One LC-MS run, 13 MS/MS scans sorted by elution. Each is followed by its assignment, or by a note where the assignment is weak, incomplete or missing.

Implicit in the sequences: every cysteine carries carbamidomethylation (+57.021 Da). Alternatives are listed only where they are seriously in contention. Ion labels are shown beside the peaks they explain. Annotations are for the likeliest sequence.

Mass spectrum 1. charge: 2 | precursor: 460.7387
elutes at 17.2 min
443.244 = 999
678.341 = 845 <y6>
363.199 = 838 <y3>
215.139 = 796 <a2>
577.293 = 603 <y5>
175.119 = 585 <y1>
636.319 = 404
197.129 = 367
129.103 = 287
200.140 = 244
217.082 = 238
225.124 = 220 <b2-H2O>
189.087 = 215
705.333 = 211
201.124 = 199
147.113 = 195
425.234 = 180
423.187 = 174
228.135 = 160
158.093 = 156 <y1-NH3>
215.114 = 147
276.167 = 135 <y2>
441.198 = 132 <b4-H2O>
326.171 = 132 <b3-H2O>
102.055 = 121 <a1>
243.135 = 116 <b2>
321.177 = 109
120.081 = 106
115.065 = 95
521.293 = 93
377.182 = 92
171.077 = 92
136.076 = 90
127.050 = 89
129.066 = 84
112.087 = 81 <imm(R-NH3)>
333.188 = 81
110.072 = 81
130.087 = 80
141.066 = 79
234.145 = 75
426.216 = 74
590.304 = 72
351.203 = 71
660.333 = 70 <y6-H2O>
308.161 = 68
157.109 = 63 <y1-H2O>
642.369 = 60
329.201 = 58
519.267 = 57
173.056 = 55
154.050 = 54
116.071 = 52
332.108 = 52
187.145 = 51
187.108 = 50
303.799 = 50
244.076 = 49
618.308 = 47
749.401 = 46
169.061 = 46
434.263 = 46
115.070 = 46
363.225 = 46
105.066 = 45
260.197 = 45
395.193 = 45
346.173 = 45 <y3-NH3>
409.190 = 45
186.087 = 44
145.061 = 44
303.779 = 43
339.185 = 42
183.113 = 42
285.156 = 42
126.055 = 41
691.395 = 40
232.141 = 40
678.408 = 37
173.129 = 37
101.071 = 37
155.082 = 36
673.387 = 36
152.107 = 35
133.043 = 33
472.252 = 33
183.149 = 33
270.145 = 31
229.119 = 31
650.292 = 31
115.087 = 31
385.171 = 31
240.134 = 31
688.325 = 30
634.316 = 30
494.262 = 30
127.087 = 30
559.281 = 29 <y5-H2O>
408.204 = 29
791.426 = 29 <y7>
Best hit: ELTDVSTR
Estimated probability: 0.90
Theoretical neutral mass: 919.4611 Da
Cleavages seen: 6 of 7
Measured neutral mass: 919.463 Da

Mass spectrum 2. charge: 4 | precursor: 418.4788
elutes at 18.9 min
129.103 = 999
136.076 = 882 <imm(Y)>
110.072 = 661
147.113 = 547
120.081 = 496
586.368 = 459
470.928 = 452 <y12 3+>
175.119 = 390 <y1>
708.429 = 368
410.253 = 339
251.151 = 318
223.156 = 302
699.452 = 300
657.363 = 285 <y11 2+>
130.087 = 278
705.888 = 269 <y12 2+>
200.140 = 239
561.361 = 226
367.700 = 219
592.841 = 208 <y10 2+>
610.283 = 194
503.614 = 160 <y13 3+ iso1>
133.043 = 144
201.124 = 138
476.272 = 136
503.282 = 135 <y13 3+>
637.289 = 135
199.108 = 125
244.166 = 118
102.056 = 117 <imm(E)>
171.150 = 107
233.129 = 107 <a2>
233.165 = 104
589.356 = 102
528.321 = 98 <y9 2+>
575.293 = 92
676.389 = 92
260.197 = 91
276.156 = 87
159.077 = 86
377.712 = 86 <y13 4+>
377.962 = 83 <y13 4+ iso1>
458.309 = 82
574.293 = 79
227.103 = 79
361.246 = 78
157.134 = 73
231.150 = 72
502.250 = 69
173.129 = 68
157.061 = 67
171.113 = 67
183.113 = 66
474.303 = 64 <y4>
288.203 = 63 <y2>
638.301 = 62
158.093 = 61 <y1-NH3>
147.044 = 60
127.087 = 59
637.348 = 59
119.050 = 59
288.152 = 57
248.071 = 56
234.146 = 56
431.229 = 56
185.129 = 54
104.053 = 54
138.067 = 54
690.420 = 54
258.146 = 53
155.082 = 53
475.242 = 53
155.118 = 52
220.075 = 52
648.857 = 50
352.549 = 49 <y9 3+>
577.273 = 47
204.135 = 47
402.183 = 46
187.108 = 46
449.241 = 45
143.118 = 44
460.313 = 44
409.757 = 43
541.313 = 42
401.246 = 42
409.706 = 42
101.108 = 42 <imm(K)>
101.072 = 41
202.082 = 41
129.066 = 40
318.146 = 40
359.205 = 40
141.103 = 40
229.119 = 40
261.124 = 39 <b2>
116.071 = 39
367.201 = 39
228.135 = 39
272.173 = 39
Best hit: YPPEEARKPESVIR
Estimated probability: 0.90
Theoretical neutral mass: 1669.8788 Da
Cleavages seen: 8 of 13
Measured neutral mass: 1669.886 Da

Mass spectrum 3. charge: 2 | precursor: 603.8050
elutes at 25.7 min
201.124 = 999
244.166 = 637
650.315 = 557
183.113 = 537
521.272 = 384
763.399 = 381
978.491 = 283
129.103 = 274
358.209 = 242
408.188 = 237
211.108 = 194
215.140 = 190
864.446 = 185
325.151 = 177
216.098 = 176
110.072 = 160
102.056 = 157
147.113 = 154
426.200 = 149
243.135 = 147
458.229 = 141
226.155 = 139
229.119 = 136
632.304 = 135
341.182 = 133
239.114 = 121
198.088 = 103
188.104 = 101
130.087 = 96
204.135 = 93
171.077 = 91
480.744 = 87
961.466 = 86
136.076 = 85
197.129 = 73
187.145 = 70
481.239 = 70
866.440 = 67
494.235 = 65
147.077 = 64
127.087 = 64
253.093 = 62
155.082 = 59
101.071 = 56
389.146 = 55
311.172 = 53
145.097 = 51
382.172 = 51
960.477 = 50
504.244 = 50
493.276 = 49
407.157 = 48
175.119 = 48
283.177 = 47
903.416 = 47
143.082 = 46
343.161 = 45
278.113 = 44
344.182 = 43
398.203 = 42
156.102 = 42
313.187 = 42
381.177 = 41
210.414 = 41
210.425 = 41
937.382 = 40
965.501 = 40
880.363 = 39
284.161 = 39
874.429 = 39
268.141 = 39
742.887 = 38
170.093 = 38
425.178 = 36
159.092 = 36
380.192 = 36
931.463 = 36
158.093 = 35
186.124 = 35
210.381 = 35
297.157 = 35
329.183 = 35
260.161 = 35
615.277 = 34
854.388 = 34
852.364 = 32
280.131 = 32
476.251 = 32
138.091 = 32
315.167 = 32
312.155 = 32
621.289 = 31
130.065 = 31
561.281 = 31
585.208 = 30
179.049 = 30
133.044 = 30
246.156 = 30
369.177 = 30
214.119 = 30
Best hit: unassigned
Measured neutral mass: 1205.595 Da

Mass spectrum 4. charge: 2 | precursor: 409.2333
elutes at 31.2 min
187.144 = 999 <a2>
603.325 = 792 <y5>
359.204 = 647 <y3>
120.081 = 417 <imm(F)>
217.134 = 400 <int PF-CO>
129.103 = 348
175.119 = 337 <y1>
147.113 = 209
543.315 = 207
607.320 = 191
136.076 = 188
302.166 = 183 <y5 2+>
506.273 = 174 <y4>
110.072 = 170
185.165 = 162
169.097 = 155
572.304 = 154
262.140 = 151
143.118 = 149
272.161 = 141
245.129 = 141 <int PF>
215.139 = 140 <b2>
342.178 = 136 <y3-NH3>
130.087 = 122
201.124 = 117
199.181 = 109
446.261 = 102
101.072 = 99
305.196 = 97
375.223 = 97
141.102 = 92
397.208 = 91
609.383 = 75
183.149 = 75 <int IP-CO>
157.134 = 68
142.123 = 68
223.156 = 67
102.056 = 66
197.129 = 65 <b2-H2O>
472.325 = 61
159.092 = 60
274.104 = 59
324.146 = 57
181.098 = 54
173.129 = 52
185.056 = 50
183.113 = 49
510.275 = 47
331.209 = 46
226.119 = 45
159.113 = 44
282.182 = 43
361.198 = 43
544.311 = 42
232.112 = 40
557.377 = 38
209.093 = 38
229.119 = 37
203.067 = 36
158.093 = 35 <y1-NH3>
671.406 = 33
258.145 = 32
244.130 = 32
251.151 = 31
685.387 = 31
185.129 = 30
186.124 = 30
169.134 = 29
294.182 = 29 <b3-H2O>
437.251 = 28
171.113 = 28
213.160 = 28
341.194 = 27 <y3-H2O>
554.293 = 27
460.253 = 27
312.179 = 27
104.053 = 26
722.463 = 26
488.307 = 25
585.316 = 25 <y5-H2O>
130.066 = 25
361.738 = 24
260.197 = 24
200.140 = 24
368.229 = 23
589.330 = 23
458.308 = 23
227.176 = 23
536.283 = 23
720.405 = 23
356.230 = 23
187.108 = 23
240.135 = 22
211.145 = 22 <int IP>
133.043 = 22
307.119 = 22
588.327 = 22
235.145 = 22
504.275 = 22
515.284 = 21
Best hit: TIPFPSR
Estimated probability: 0.40
Other possibilities: something unlisted, 0.60
Measured neutral mass: 816.452 Da

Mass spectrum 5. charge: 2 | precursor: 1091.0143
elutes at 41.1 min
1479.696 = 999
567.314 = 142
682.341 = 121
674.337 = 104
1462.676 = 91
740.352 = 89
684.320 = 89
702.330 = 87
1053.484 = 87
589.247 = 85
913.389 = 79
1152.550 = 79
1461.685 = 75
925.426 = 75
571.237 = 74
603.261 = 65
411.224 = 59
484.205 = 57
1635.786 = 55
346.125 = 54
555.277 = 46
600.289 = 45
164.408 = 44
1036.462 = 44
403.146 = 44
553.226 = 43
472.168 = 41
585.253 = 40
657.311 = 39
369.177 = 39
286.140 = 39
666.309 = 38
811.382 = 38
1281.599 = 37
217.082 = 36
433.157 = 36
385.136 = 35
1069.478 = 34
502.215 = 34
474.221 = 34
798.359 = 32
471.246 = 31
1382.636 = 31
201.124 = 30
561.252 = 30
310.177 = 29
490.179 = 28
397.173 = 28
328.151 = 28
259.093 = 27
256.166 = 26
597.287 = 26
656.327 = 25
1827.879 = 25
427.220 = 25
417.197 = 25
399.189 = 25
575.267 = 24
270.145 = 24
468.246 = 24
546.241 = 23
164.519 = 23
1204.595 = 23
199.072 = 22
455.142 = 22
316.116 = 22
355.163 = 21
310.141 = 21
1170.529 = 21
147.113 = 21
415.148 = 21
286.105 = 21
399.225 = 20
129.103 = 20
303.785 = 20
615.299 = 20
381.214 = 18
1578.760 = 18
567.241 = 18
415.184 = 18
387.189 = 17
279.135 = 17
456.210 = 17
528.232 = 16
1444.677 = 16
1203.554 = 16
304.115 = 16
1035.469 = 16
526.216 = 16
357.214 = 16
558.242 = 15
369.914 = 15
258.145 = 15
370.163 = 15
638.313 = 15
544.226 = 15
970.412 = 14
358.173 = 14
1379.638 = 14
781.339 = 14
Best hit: no reliable match
Measured neutral mass: 2180.014 Da

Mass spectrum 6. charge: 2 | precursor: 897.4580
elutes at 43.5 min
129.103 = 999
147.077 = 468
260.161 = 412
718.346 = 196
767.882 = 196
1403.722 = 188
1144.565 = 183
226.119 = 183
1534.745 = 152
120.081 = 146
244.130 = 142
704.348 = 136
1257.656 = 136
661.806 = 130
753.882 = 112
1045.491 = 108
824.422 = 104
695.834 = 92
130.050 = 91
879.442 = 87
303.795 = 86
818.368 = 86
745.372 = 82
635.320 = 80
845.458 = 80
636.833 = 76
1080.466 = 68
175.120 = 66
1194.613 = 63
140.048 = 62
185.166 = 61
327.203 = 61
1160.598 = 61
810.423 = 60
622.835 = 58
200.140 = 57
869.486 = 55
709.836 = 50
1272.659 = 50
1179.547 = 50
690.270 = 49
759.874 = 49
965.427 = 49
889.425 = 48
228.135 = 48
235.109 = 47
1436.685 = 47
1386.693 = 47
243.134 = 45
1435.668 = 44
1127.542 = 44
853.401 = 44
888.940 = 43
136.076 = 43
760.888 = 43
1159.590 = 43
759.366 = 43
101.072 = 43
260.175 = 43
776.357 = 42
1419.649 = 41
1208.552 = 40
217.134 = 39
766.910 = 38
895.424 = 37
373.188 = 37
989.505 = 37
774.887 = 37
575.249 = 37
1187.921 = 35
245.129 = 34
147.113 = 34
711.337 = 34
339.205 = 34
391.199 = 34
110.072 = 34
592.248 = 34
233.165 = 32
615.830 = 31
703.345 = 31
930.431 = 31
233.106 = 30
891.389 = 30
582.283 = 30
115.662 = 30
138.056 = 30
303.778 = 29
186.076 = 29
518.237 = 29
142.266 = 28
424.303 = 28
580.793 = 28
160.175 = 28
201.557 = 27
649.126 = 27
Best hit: no peptide assigned
Measured neutral mass: 1792.901 Da

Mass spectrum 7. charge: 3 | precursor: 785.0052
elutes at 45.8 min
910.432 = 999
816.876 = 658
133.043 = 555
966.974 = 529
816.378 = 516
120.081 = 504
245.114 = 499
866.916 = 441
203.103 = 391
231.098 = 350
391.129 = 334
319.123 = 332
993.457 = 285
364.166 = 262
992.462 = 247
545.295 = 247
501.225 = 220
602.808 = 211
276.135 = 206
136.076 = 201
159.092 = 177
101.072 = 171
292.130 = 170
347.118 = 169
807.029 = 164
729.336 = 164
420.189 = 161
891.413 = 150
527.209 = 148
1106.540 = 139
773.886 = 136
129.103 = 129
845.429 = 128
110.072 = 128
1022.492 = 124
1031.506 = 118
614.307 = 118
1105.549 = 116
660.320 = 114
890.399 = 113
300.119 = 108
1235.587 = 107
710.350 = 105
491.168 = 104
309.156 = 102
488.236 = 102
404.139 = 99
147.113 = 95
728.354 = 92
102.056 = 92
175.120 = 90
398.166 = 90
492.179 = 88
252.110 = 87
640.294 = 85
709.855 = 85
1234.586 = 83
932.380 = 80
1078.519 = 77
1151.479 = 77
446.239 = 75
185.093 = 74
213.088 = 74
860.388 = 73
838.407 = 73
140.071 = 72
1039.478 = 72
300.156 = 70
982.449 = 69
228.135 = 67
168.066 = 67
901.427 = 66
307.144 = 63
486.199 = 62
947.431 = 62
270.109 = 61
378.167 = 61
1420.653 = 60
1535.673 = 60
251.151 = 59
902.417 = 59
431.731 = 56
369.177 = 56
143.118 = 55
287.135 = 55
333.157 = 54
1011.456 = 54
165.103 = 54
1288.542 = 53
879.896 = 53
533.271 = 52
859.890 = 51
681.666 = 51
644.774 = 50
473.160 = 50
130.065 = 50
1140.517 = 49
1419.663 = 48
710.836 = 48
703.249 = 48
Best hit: unknown
Measured neutral mass: 2351.994 Da

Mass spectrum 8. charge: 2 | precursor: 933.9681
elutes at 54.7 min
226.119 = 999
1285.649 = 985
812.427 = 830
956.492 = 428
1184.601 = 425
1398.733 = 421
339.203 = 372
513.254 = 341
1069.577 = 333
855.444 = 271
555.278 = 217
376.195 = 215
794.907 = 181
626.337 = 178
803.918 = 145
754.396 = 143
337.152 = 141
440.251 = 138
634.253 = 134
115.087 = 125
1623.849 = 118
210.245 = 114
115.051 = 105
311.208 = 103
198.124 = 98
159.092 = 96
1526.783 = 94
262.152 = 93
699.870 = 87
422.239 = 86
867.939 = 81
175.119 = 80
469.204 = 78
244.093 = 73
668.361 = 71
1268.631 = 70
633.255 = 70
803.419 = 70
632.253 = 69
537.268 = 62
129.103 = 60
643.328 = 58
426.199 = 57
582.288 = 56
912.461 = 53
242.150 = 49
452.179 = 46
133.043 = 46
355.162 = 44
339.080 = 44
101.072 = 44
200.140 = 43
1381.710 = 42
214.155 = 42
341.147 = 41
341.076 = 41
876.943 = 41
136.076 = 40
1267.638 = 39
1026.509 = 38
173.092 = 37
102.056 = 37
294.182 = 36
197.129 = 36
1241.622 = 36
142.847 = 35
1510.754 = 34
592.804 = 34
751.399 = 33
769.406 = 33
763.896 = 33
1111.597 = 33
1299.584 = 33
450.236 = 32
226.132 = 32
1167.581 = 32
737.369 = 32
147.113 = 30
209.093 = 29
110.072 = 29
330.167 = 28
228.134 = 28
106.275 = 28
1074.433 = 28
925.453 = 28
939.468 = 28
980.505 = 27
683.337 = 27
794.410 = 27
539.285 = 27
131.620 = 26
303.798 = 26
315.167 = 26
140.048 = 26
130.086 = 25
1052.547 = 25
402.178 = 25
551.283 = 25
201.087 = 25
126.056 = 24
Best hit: no peptide assigned
Measured neutral mass: 1865.922 Da

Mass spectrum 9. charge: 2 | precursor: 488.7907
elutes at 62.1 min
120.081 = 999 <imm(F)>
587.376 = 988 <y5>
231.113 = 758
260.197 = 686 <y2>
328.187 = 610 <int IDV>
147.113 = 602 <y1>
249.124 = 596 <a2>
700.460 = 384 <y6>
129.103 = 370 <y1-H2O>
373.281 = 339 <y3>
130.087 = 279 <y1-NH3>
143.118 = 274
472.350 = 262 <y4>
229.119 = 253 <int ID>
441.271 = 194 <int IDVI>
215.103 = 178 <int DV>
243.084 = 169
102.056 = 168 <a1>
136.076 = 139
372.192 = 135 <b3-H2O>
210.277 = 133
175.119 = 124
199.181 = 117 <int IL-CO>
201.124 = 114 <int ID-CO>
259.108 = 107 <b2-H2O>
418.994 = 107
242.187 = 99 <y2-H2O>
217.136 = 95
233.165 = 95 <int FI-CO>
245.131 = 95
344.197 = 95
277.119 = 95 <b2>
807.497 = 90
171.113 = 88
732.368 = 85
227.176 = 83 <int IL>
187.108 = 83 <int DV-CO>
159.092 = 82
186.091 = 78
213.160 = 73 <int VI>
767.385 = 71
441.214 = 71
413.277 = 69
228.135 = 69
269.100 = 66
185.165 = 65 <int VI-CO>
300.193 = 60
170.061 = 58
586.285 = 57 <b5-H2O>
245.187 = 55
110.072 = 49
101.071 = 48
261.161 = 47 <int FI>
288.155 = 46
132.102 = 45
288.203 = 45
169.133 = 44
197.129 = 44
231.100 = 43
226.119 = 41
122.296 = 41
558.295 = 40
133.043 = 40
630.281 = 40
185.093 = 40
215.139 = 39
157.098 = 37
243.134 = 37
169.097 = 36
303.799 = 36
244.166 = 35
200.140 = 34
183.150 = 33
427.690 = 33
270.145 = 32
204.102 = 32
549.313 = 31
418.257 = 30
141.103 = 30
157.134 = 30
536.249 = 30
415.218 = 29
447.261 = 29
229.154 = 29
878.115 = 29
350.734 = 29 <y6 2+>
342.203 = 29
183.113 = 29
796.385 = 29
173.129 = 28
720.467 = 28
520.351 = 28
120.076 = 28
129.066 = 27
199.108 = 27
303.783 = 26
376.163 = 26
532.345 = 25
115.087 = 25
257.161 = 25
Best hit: EFIDVILK
Estimated probability: 0.95
Theoretical neutral mass: 975.5641 Da
Cleavages seen: 6 of 7
Measured neutral mass: 975.567 Da

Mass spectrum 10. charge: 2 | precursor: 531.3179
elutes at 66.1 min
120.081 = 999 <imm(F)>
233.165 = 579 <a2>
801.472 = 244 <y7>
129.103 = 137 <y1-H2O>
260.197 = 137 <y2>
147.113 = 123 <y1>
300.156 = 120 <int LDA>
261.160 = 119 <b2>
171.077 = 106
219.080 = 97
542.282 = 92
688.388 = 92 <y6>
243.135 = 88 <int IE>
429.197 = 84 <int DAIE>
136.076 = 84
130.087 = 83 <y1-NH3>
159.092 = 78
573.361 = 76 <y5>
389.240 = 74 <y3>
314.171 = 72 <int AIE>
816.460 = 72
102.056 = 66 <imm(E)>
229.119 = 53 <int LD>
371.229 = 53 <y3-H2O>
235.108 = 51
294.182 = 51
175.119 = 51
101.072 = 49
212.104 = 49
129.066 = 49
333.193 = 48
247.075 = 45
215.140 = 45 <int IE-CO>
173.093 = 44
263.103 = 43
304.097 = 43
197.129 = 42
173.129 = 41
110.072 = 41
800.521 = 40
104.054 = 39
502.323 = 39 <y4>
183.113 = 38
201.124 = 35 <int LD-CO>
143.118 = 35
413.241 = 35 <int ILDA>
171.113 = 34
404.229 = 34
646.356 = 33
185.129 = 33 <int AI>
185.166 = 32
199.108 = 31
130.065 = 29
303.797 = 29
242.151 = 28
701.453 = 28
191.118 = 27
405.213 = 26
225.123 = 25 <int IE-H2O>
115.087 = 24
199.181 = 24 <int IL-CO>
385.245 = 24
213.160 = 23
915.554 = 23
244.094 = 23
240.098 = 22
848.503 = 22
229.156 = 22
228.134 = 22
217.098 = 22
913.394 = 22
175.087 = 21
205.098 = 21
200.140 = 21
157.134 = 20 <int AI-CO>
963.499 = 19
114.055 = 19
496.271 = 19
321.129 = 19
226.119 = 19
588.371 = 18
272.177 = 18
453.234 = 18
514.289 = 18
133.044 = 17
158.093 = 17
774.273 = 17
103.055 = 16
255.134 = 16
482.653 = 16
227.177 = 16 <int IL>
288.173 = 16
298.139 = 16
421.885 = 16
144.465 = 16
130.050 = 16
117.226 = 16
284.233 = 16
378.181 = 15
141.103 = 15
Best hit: FILDAIEIK
Estimated probability: 0.98
Theoretical neutral mass: 1060.6168 Da
Cleavages seen: 7 of 8
Measured neutral mass: 1060.621 Da

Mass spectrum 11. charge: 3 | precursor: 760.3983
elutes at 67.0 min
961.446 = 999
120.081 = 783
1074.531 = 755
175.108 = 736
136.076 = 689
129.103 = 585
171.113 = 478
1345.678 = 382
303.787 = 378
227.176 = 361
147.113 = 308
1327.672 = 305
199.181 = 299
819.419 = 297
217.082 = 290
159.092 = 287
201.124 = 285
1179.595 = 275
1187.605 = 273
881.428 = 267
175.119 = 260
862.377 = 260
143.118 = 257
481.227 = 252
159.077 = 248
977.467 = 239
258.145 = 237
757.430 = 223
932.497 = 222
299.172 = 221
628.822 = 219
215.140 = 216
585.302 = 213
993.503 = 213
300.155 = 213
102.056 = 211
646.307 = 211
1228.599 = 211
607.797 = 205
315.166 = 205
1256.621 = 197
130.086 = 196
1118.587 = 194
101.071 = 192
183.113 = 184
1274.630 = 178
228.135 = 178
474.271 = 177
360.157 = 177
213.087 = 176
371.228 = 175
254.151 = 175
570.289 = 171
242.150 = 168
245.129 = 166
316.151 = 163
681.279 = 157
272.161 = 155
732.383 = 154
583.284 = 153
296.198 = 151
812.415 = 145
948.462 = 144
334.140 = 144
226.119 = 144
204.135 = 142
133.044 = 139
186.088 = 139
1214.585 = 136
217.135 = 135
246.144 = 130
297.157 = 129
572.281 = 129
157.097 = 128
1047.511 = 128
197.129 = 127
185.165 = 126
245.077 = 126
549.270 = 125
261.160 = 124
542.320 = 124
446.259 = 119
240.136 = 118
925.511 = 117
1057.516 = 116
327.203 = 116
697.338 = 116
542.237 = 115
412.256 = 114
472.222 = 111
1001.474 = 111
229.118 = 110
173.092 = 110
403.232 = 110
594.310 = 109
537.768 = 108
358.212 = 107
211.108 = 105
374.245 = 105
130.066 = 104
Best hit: unidentified
Measured neutral mass: 2278.173 Da

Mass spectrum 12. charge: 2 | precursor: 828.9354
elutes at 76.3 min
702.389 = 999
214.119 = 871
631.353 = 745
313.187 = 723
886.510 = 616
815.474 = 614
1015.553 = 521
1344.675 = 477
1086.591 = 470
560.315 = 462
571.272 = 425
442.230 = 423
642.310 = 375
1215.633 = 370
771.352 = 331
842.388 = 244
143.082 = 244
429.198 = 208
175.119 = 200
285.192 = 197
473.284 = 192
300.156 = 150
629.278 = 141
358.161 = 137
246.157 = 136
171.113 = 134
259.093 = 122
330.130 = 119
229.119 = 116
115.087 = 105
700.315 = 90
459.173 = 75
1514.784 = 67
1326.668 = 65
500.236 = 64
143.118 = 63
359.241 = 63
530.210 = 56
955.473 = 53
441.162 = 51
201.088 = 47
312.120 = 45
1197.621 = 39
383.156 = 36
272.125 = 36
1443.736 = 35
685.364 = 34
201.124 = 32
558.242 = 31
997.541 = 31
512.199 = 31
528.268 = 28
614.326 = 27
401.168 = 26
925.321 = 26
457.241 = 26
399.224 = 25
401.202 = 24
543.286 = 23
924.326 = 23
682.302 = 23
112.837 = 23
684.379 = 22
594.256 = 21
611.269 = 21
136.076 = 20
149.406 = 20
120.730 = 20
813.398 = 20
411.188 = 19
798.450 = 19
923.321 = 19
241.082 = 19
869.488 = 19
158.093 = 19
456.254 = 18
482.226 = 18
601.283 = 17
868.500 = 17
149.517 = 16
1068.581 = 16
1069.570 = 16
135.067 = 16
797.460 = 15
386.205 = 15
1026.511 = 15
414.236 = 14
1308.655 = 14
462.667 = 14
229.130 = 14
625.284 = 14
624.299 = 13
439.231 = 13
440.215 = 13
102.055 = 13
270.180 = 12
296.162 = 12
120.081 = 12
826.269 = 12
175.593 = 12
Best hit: none found
Measured neutral mass: 1655.856 Da

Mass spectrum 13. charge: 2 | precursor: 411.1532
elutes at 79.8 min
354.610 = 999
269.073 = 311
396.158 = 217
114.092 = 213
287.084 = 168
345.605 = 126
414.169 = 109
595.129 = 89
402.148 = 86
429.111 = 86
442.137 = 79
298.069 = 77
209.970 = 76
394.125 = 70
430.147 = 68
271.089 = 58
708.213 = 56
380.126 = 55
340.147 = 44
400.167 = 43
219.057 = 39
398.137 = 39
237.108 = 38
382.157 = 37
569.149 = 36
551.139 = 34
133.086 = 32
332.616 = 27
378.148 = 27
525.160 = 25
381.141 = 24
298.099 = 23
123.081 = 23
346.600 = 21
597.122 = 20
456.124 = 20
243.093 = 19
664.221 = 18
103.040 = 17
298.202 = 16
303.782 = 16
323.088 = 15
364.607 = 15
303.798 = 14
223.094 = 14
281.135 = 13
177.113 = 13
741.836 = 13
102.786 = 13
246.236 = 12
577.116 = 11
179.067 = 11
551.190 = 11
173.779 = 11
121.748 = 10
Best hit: not identified
Measured neutral mass: 820.292 Da

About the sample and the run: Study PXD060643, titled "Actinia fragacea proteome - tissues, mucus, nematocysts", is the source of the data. The sample material stems from Actinia fragacea. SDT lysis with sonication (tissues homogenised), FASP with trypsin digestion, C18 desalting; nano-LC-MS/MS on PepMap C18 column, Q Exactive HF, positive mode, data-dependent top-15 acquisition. The sample: extract: SDT buffer protein extract, trypsin digest. Digestion was done with trypsin. These are HCD spectra acquired on Q Exactive HF.